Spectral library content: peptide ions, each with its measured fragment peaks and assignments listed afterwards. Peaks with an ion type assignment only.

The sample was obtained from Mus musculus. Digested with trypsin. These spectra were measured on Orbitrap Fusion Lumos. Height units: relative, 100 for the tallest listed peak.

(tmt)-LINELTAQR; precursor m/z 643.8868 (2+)
(101.071, 5) imm(Q),(102.055, 6) imm(E),(112.087, 3) imm(R-NH3),(158.092, 8) y1-NH3,(173.092, 3) TA internal,(175.119, 58) y1,(197.128, 4) LT-H2O internal,(200.103, 7) AQ internal,
(215.139, 3) LT internal,(228.134, 3) IN internal,(230.170, 100) intact tag,(244.093, 4) NE internal,(286.151, 21) y2-NH3,(303.178, 8) y2,(315.260, 38) a1,(343.255, 56) b1,
(357.175, 3) INE internal,(357.189, 8) y3-NH3,(374.215, 9) y3,(428.344, 7) a2,(456.339, 30) b2,(458.236, 5) y4-NH3,(475.263, 9) y4,(542.389, 3) a3,
(570.382, 26) b3,(571.319, 4) y5-NH3,(588.347, 30) y5,(634.881, 20) prec-H2O²⁺,(635.374, 23) prec-NH3²⁺,(671.429, 13) a4,(699.425, 73) b4,(717.390, 11) y6,
(784.514, 7) a5,(812.508, 46) b5,(814.407, 9) y7-NH3,(831.432, 54) y7,(885.562, 5) a6,(895.545, 15) b6-H2O,(913.556, 43) b6,(926.505, 3) y8-H2O,
(927.490, 3) y8-NH3,(944.516, 78) y8,(956.599, 3) a7,(966.583, 11) b7-H2O,(984.593, 28) b7
Match probability: 0.99

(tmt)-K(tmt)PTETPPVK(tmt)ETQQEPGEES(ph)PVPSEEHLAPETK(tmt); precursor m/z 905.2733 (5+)
(110.071, 17) imm(H),(167.081, 3) PS-H2O internal,(185.092, 4) PS internal,(230.170, 17) intact tag,(251.150, 5) HL internal,(267.109, 3) EH internal,(284.124, 6) EPG internal,(294.218, 5) b1²⁺,
(296.124, 7) PSE-H2O internal,(314.135, 6) PSE internal,(376.276, 9) y1,(380.193, 3) EHL internal,(443.177, 14) PSEE internal,(457.789, 7) b4²⁺,(477.323, 13) y2,(508.313, 12) b5²⁺,
(512.803, 3) y7²⁺,(559.433, 3) a1,(580.236, 11) PSEEH internal,(587.428, 20) b1,(599.036, 4) b10³⁺,(606.366, 6) y3,(675.405, 5) b12³⁺,(693.320, 9) PSEEHL internal,
(703.419, 100) y4,(718.091, 13) b13³⁺,(733.888, 15) y11²⁺,(761.105, 27) b14³⁺,(774.456, 59) y5,(812.464, 4) b16³⁺,(831.949, 4) y13²⁺,(833.529, 4) b9²⁺,
(855.477, 9) b17³⁺,(887.539, 20) y6,(898.049, 4) b10²⁺,(898.488, 3) b18³⁺,(914.572, 6) b4,(948.573, 3) b11²⁺,(1012.603, 8) b12²⁺,(1015.618, 11) b5,
(1019.529, 3) b21³⁺,(1024.599, 5) y7,(1072.538, 5) y18-H3PO4²⁺,(1076.633, 12) b13²⁺,(1141.153, 36) b14²⁺,(1282.710, 4) b17²⁺,(1381.741, 5) b19-H3PO4²⁺,(1466.773, 4) y11,
(1479.800, 3) b21-H3PO4²⁺
Match probability: 0.99

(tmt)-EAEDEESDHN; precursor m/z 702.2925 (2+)
(102.055, 4) imm(E),(110.071, 59) imm(H),(133.061, 2) y1,(230.170, 8) intact tag,(245.077, 3) ED internal,(252.110, 4) y2-H2O,(253.093, 13) y2-NH3,(270.120, 28) y2,
(322.114, 2) SDH-H2O internal,(340.125, 3) SDH internal,(359.213, 8) b1,(385.147, 4) y3,(430.250, 7) b2,(472.179, 5) y4,(531.296, 4) a3,(559.292, 15) b3,
(627.258, 3) b9-H2O²⁺,(636.265, 15) b9²⁺,(674.319, 43) b4,(693.287, 17) prec-H2O²⁺,(693.779, 13) prec-NH3²⁺,(712.248, 3) y6-H2O,(730.260, 3) y6,(775.368, 5) a5,
(803.362, 28) b5,(845.292, 3) y7,(904.409, 10) a6,(932.405, 26) b6,(991.442, 5) a7,(1001.424, 3) b7-H2O,(1019.436, 13) b7,(1116.452, 10) b8-H2O,
(1134.464, 100) b8
Match probability: 0.99

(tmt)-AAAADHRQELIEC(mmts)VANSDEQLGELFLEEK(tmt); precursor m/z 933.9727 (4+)
(101.071, 6) imm(Q),(120.081, 13) imm(F),(187.071, 9) AD internal,(202.082, 6) NS internal,(215.139, 5) EL-CO internal,(230.170, 41) intact tag,(233.165, 13) LF-CO internal,(240.098, 8) QE-H2O internal,
(243.134, 7) EL internal,(245.077, 8) DE internal,(258.108, 6) QE internal,(261.160, 7) LF internal,(300.155, 15) LGE internal,(301.207, 9) b1,(372.244, 7) b2,(376.276, 63) y1,
(388.146, 5) ANSD internal,(443.282, 7) b3,(487.308, 7) y2-H2O,(505.318, 73) y2,(512.277, 8) b12³⁺,(512.612, 10) b12³⁺+i,(514.318, 7) b4,(561.943, 12) b13³⁺,
(562.277, 15) b13³⁺+i,(590.307, 16) b9²⁺,(616.350, 9) y3-H2O,(629.346, 88) b5,(634.361, 100) y3,(646.849, 30) b10²⁺,(703.391, 36) b11²⁺,(724.013, 11) b18³⁺,
(724.346, 18) b18³⁺+i,(747.445, 89) y4,(759.400, 7) b12-NH3²⁺,(767.028, 8) b19³⁺,(767.361, 18) b19³⁺+i,(767.913, 58) b12²⁺,(809.713, 6) b20³⁺,(810.046, 18) b20³⁺+i,
(842.411, 58) b13²⁺,(847.407, 6) b21³⁺,(876.505, 5) y5-H2O,(891.945, 56) b14²⁺,(894.513, 86) y5,(927.464, 39) b15²⁺,(927.965, 59) b15²⁺+i,(984.485, 23) b16²⁺,
(984.986, 47) b16²⁺+i,(1007.597, 29) y6,(1019.495, 8) b17-NH3²⁺,(1028.002, 7) b17²⁺,(1077.006, 9) b18-NH3²⁺,(1085.514, 25) b18²⁺,(1086.016, 46) b18²⁺+i,(1136.640, 7) y7,
(1150.036, 16) b19²⁺,(1150.536, 31) b19²⁺+i,(1193.661, 32) y8,(1214.065, 7) b20²⁺,(1214.566, 18) b20²⁺+i,(1306.746, 8) y9
Match probability: 0.99